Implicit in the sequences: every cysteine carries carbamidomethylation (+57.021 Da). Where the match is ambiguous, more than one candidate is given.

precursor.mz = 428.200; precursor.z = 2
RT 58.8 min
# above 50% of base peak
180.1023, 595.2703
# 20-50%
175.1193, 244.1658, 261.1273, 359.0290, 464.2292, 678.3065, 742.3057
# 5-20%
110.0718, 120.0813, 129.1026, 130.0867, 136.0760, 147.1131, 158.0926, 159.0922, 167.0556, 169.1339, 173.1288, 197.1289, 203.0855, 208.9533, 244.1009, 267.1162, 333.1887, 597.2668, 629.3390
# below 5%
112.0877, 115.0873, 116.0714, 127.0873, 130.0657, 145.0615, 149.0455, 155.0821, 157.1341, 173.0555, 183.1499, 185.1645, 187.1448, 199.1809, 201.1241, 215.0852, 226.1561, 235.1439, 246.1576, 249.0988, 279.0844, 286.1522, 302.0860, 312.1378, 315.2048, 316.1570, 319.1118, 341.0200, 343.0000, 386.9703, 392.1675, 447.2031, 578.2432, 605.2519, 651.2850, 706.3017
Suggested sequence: IM(ox)MMGTR (confidence 99%)
Modified residues: oxidation on M2 | Bond coverage: 5 of 6 | Measured neutral mass: 854.385 Da
Annotation: 175.1193 = y1 +R, 333.1887 = y3 +GT, 464.2292 = y4 +M, 595.2703 = y5 +M, 742.3057 = y6 +M(ox), 261.1273 = b2 +IM(ox), 392.1675 = b3 +M, 158.0926 = y1-NH3, 447.2031 = y4-NH3, 578.2432 = y5-NH3, 678.3065 = y6-CH4SO, 197.1289 = b2-CH4SO, 112.0877 = immonium R-NH3

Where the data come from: The material is from Homo sapiens. Proteins were cut into peptides with trypsin. Peptides were fragmented with HCD.